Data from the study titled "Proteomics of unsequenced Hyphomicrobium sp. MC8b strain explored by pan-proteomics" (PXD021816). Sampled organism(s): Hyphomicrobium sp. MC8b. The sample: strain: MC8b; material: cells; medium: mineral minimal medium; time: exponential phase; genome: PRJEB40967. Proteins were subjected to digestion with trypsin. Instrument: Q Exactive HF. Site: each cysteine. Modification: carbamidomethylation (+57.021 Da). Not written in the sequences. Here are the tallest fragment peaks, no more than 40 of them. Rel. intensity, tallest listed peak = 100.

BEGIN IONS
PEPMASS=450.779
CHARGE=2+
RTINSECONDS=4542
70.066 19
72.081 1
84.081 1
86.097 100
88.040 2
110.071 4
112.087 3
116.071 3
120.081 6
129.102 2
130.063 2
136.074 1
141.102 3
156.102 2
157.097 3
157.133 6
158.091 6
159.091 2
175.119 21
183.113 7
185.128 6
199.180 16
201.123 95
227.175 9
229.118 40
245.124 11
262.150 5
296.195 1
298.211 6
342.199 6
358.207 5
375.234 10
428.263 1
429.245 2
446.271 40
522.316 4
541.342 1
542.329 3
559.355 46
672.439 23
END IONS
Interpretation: DLLLALSR, firm
Elemental formula: C40H73N11O12
Matched intensity: 88%
Bond coverage: 6 of 7
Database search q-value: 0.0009
Source protein: HlyC/CorC family transporter (HYPDE_39023, N0B787)
Precursor neutral mass: 899.543 Da
Order not fixed by the main ion series: D1-L2
Peak identities: imm(L/I) (86.097) | a(1) (88.040) | imm(R-NH3) (112.087) | LA-CO internal (157.133) | y(1)-NH3 (158.091) | y(1) (175.119) | LA internal (185.128) | LL-CO internal (199.180) | a(2) (201.123) | LL internal (227.175) | b(2) (229.118) | y(2)-NH3 (245.124) | y(2) (262.150) | LLA internal (298.211) | b(3) (342.199) | y(3)-NH3 (358.207) | y(3) (375.234) | y(4)-H2O (428.263) | y(4)-NH3 (429.245) | y(4) (446.271) | y(5)-H2O (541.342) | y(5)-NH3 (542.329) | y(5) (559.355) | y(6) (672.439)